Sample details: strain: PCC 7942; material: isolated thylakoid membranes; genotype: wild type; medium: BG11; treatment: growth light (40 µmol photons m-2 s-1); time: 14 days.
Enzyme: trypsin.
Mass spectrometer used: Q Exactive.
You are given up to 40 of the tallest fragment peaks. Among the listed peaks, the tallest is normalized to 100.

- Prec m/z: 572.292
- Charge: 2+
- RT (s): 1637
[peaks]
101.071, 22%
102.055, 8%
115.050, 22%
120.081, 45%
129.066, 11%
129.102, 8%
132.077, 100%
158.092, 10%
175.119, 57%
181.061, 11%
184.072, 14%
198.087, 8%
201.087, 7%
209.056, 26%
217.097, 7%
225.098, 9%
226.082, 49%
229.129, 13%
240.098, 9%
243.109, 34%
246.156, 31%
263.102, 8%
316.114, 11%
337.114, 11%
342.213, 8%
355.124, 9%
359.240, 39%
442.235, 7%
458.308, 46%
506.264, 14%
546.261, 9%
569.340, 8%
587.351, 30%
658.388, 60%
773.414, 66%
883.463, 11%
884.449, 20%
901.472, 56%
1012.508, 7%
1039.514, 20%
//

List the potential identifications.
NQQDAEVLAR (99%)

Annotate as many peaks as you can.
773.414 (y7), 658.388 (y6), 175.119 (y1), 901.472 (y8), 226.082 (b2-NH3), 458.308 (y4), 359.240 (y3), 243.109 (b2), 246.156 (y2), 587.351 (y5), 101.071 (Imm-Q), 884.449 (y8-NH3), 506.264 (y9-H2O^2+), 229.129 (y2-NH3), 316.114 (DAE internal), 883.463 (y8-H2O), 158.092 (y1-NH3), 225.098 (b2-H2O), 342.213 (y3-NH3), 102.055 (Imm-E), 569.340 (y5-H2O), 201.087 (AE internal), 1012.508 (y9-NH3), 442.235 (y8-H2O^2+)

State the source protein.
Protein serine/threonine phosphatase (Synpcc7942_1130, Q31P59), residues 347 to 356; the same sequence is also encoded elsewhere (other genes: 1).

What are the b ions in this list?
b2.

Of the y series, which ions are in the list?
y1, y2, y3, y4, y5, y6, y7 and y8.